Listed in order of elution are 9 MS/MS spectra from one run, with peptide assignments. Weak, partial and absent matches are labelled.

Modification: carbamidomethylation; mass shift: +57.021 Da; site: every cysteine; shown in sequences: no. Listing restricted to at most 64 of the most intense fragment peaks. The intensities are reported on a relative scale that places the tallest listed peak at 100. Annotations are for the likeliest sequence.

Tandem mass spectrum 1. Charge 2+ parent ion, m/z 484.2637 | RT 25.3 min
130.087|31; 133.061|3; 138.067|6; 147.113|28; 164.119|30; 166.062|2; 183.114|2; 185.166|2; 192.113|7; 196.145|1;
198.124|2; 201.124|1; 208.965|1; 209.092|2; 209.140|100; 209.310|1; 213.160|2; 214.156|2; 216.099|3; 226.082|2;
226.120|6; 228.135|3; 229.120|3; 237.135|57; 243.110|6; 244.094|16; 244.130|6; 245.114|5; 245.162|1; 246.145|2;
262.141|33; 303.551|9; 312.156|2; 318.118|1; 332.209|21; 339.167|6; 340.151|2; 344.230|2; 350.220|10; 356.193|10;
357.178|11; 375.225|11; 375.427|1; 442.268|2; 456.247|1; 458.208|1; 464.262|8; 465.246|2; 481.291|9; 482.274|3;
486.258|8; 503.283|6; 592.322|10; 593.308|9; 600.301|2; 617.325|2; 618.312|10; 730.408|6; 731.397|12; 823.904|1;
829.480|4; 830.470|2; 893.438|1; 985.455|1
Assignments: 130.087 y1-NH3 | 147.113 y1 | 185.166 VL-CO internal | 201.124 LN(deam)-CO internal | 209.140 a2 | 213.160 VL internal | 216.099 N(deam)Q-CO internal | 229.120 LN(deam) internal | 237.135 b2 | 244.094 N(deam)Q internal | 244.130 y2-H2O | 245.114 y2-NH3 | 262.141 y2 | 332.209 b3-H2O | 350.220 b3 | 357.178 LN(deam)Q internal | 375.225 y3 | 456.247 VLN(deam)Q internal | 465.246 b4 | 486.258 y4-NH3 | 503.283 y4 | 593.308 b5 | 600.301 y5-H2O | 618.312 y5 | 731.397 y6 | 830.470 y7
Ranking:
1. HVLN(deam)QIDK - probable
Bonds covered: 7 of 7
Source protein: Alpha-2-HS-glycoprotein (AHSG, A0A5F5Q0V8)
Precursor neutral mass: 966.513 Da

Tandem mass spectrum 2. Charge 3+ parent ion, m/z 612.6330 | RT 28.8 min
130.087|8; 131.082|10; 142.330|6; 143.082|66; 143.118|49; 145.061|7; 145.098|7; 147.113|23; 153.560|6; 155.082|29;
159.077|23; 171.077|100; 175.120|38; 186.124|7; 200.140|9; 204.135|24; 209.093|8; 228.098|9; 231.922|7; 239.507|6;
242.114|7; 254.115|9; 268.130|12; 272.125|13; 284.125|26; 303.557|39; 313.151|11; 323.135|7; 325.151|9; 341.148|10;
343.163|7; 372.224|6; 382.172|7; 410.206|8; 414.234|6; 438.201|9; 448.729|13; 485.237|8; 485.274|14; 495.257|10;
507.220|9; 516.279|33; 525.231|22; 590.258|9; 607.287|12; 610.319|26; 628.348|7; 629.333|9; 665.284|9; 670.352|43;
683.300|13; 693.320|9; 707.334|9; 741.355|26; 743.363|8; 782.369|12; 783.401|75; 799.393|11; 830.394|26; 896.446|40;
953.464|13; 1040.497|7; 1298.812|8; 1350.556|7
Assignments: 130.087 y1-NH3 | 131.082 a2 | 147.113 y1 | 159.077 b2 | 186.124 y2-H2O | 204.135 y2 | 242.114 GPS internal | 254.115 b3-H2O | 268.130 P(ox)GP internal | 272.125 b3 | 284.125 GP(ox)P(ox) internal | 313.151 P(ox)GAA internal | 325.151 GPP(ox)G internal | 341.148 GP(ox)P(ox)G internal | 410.206 PP(ox)GAA internal | 438.201 P(ox)GPP(ox)G internal | 448.729 y10++ | 516.279 y6 | 525.231 P(ox)P(ox)GPSG internal | 665.284 b8-H2O | 670.352 y8 | 683.300 b8 | 783.401 y9 | 830.394 y19-H2O++ | 896.446 y10 | 953.464 y11 | 1040.497 y12
Ranking:
1. TGP(ox)P(ox)GPSGISGP(ox)P(ox)GPP(ox)GAAGK - uncertain
2. TGP(ox)P(ox)GPSGISGPP(ox)GP(ox)P(ox)GAAGK - outside chance
Precursor neutral mass: 1834.877 Da

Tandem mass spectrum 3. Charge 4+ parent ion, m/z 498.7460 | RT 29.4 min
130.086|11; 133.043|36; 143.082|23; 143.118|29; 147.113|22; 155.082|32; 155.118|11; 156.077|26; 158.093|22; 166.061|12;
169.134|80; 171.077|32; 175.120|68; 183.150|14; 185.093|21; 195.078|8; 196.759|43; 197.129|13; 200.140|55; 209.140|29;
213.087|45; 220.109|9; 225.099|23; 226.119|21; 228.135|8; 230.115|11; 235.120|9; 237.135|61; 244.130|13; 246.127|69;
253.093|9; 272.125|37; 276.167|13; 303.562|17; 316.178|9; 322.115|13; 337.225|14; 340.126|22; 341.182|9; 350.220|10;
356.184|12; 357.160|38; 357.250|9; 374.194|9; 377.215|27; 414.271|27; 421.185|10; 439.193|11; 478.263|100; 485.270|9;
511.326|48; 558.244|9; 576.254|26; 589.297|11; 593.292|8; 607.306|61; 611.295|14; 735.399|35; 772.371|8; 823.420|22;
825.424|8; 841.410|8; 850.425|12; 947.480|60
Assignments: 133.043 immonium C(cam) | 158.093 y1-NH3 | 175.120 y1 | 276.167 y2 | 322.115 b3-H2O | 340.126 b3 | 341.182 PDK internal | 357.160 PVC internal | 374.194 HVH internal | 377.215 y3 | 421.185 b4-H2O | 439.193 b4 | 478.263 y4 | 558.244 b5-H2O | 576.254 b5 | 589.297 y5-H2O | 607.306 y5 | 735.399 y6 | 772.371 b7 | 850.425 y7 | 947.480 y8
Ranking:
1. SDHVHPVCLPDKETTTR - secure
Bonds covered: 12 of 16
Source protein: Prothrombin (F2, F7BFJ1)
Precursor neutral mass: 1990.955 Da

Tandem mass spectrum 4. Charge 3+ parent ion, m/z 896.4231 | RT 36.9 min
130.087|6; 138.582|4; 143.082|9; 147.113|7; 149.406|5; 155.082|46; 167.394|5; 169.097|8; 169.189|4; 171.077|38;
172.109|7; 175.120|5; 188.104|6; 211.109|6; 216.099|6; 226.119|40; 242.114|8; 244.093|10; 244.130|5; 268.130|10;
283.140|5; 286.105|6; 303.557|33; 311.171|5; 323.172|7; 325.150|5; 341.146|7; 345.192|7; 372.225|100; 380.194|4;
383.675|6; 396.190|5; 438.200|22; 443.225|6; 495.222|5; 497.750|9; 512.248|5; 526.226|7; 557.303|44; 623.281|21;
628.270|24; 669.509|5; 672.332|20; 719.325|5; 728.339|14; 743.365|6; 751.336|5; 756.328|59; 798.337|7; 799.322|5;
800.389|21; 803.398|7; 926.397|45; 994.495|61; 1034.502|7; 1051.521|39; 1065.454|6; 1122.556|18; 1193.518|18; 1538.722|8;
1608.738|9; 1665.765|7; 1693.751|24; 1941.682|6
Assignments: 130.087 y1-NH3 | 143.082 P(ox)G-CO internal | 147.113 y1 | 155.082 GP internal | 169.097 PA internal | 171.077 P(ox)G internal | 211.109 PP(ox) internal | 226.119 QP internal | 242.114 b3 | 244.093 GAD internal | 268.130 P(ox)GP internal | 283.140 GQP internal | 286.105 P(ox)GD internal | 323.172 AGPP internal | 325.150 GPP(ox)G internal | 341.146 PGAD internal | 372.225 y4 | 396.190 P(ox)GPAG internal | 438.200 P(ox)GPP(ox)G internal | 495.222 PPGADG internal | 497.750 y11++ | 526.226 PGADGQ internal | 557.303 y6 | 628.270 P(ox)GDRGE internal | 672.332 y7 | 743.365 y8 | 756.328 b8 | 800.389 y9 | 926.397 b10 | 994.495 y11 | 1051.521 y12 | 1122.556 y13 | 1193.518 b13 | 1665.765 a19 | 1693.751 b19
Ranking:
1. GAP(ox)GDRGEP(ox)GPP(ox)GPAGFAGPPGADGQPGAK - outside chance
Precursor neutral mass: 2686.247 Da

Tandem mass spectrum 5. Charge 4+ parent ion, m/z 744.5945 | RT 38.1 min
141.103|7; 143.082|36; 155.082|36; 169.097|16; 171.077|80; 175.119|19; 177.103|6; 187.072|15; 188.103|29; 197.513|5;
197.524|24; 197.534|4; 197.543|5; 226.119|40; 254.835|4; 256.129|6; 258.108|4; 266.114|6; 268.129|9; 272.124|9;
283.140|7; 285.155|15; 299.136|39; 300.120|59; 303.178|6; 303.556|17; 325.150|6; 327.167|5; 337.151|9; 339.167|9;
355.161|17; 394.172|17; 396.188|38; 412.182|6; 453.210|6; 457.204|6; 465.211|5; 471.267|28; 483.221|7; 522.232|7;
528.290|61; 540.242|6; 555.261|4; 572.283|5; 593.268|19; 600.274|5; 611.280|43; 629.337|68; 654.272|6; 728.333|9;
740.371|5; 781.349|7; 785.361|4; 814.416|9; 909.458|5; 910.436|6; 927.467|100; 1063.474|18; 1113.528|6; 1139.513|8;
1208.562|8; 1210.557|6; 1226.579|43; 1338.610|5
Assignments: 141.103 PA-CO internal | 143.082 P(ox)G-CO internal | 155.082 b2 | 169.097 PA internal | 171.077 P(ox)G internal | 175.119 y1 | 187.072 GE internal | 226.119 PQ internal | 256.129 TGP internal | 258.108 AGE internal | 268.129 b3 | 283.140 GPQ internal | 299.136 P(ox)GQ internal | 300.120 GEP(ox) internal | 303.178 y3 | 325.150 b4 | 327.167 TGPA internal | 339.167 PP(ox)GA internal | 355.161 PAGE internal | 396.188 b5 | 453.210 P(ox)GPQG internal | 457.204 P(ox)GQTG internal | 465.211 b6-H2O | 471.267 y5 | 483.221 b6 | 522.232 b7-H2O | 528.290 y6 | 540.242 b7 | 593.268 b8-H2O | 611.280 b8 | 629.337 y7 | 740.371 y8-NH3 | 781.349 b10 | 814.416 y9 | 909.458 y10-H2O | 910.436 y10-NH3 | 927.467 y10 | 1063.474 b13 | 1113.528 y12 | 1208.562 y13-H2O | 1210.557 b14 | 1226.579 y13 | 1338.610 b15
Ranking:
1. GPP(ox)GASGAP(ox)GPQGFQGPAGEP(ox)GEP(ox)GQTGPAGAR - favoured
Precursor neutral mass: 2974.349 Da

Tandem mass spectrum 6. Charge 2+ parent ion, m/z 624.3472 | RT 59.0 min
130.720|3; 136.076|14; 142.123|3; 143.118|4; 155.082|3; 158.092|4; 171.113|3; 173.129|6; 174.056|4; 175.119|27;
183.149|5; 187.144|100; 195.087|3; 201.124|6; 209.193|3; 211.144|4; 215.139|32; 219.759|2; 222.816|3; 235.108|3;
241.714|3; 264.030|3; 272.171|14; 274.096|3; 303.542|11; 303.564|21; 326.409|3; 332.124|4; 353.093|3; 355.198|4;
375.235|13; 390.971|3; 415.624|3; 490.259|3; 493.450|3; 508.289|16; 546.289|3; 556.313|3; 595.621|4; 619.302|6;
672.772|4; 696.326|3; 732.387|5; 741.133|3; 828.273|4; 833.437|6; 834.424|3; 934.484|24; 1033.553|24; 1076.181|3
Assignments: 158.092 y1-NH3 | 173.129 VT-CO internal | 175.119 y1 | 187.144 a2 | 201.124 VT internal | 215.139 b2 | 375.235 y3 | 490.259 y4 | 619.302 y5 | 732.387 y6 | 833.437 y7 | 934.484 y8 | 1033.553 y9
Ranking:
1. TIVTTLQ(deam)DSIR - secure
Bonds covered: 8 of 10
Source protein: Thrombospondin-1 (THBS1, F6YR34)
Precursor neutral mass: 1246.680 Da

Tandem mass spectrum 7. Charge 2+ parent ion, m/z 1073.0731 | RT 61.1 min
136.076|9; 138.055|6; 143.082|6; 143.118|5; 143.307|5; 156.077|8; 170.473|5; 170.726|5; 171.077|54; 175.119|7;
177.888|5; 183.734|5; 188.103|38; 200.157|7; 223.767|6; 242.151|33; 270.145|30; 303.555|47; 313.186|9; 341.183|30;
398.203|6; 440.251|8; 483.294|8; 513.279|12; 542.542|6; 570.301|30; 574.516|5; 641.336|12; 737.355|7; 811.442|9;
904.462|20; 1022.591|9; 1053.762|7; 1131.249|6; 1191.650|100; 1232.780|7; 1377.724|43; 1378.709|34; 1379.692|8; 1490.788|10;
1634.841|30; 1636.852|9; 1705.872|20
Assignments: 143.082 P(ox)G-CO internal | 143.118 a2 | 171.077 P(ox)G internal | 175.119 y1 | 242.151 GIA internal | 270.145 P(ox)GV internal | 313.186 a4 | 341.183 b4 | 398.203 P(ox)GVAG internal | 440.251 b5 | 513.279 y5 | 570.301 y6 | 641.336 y7 | 811.442 y9 | 1191.650 y13 | 1377.724 y15 | 1490.788 y16 | 1634.841 y18 | 1705.872 y19
Ranking:
1. GLP(ox)GVAGSLGEP(ox)GPLGIAGPP(ox)GAR - outside chance
Precursor neutral mass: 2144.132 Da

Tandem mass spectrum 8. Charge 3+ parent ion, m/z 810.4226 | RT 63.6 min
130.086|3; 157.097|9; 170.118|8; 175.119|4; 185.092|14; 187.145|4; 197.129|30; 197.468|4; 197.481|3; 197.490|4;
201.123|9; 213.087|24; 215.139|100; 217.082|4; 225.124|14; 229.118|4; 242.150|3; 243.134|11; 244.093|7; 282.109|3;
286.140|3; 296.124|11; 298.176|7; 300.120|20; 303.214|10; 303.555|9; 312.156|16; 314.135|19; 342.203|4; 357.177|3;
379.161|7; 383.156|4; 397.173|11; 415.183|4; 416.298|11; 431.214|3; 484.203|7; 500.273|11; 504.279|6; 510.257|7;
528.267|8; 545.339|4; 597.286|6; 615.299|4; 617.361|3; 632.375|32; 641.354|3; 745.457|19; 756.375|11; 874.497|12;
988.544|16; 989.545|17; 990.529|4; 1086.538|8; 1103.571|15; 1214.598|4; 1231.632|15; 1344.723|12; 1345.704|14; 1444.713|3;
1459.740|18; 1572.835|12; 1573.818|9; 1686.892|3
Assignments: 130.086 y1-NH3 | 157.097 SP-CO internal | 185.092 SP internal | 201.123 IS internal | 213.087 PD internal | 215.139 a2 | 217.082 DT internal | 225.124 b2-H2O | 229.118 LD internal | 242.150 LQ internal | 243.134 b2 | 244.093 QN(deam) internal | 282.109 SPD-H2O internal | 296.124 PDT-H2O internal | 298.176 ISP internal | 300.120 SPD internal | 303.214 y2 | 312.156 b3-H2O | 314.135 PDT internal | 342.203 LLD internal | 357.177 DLQ internal | 415.183 PDTT internal | 416.298 y3 | 431.214 DTTL internal | 528.267 PDTTL internal | 545.339 y4 | 632.375 y5 | 641.354 PDTTLL internal | 745.457 y6 | 874.497 y7 | 988.544 y8 | 989.545 y8 M+1 | 1086.538 y9-NH3 | 1103.571 y9 | 1214.598 y10-NH3 | 1231.632 y10 | 1344.723 y11 | 1459.740 y12 | 1572.835 y13
Ranking:
1. EISPDTTLLDLQN(deam)NEISELRK - probable
Bonds covered: 13 of 20
Source protein: Biglycan (BGN, O46403)
Precursor neutral mass: 2428.246 Da

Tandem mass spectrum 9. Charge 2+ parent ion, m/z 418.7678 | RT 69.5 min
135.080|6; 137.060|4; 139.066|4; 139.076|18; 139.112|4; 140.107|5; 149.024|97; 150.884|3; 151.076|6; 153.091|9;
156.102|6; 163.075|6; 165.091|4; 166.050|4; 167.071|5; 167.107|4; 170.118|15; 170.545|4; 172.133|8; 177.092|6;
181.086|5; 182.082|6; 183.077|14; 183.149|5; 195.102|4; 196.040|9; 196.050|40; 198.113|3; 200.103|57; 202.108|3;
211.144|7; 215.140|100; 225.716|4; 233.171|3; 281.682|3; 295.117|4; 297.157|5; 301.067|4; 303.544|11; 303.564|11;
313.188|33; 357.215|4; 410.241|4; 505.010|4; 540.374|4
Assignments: nothing assigned
Ranking: no peptide assigned
Precursor neutral mass: 835.521 Da

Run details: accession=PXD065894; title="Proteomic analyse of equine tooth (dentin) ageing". Source species: Equus caballus. The sample: material: dentin. The proteins had been digested by trypsin. Acquired on Q Exactive HF.